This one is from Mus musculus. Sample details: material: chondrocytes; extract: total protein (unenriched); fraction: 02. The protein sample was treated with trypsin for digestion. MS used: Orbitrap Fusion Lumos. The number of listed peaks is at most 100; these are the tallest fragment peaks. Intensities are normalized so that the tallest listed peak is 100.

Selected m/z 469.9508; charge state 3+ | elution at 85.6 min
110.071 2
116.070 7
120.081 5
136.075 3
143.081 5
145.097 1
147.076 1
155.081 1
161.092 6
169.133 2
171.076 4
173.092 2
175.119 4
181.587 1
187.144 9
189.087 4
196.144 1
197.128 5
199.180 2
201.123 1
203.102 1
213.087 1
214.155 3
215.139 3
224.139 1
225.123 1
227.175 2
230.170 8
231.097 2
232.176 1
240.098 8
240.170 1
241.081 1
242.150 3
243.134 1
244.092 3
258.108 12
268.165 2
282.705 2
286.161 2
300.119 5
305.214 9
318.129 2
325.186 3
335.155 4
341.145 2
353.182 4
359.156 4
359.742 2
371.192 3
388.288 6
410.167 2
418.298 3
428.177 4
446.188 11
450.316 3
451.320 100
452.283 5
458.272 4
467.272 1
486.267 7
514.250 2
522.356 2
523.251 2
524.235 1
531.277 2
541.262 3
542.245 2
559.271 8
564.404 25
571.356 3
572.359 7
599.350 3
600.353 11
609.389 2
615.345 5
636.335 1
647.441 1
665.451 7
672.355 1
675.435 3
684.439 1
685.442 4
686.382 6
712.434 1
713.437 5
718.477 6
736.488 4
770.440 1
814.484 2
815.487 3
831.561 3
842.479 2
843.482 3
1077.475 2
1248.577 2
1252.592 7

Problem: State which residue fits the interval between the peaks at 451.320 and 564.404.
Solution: Gap: 113.084 | Match: leucine or isoleucine (L/I) | Residue mass: 113.084

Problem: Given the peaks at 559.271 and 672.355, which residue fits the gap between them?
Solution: Measured gap 113.084 versus residue mass 113.084: a match to leucine or isoleucine (L/I).

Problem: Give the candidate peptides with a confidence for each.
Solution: STEQILATLK[TMTpro] (prob. 99%)

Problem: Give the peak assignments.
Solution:
y_1 +K[TMTpro]	451.320
y_2 +L	564.404
y_2++	282.705
y_3 +T	665.451
y_4 +A	736.488
b_2 +ST	189.087
b_3 +E	318.129
b_4 +Q	446.188
b_5 +I	559.271
b_6 +L	672.355
y_3-H2O	647.441
y_4-H2O	718.477
y_4-H2O++	359.742
y_5-H2O	831.561
b_2-H2O	171.076
b_3-H2O	300.119
b_4-H2O	428.177
b_5-H2O	541.262
b_5-NH3	542.245
a_2	161.092
a_5	531.277
internal-AT-CO	145.097
internal-AT-H2O	155.081
internal-AT	173.092
internal-TL-CO	187.144
internal-TL-H2O	197.128
internal-IL-CO	199.180
internal-TE-CO	203.102
internal-TE-H2O	213.087
internal-QI-CO	214.155
internal-TL	215.139
internal-IL	227.175
internal-TE	231.097
internal-EQ-H2O	240.098
internal-QI	242.150
internal-EQ	258.108
internal-TEQ-H2O	341.145
internal-EQI-H2O	353.182
internal-TEQ	359.156
internal-EQI	371.192
whole tag	305.214

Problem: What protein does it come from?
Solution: Pre-mRNA-processing factor 19 (Prpf19, Q99KP6), residues 252 to 261.

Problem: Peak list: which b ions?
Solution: b2, b3, b4, b5 and b6.

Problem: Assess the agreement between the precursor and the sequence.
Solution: theoretical_mz=469.9508; error=0.0 ppm.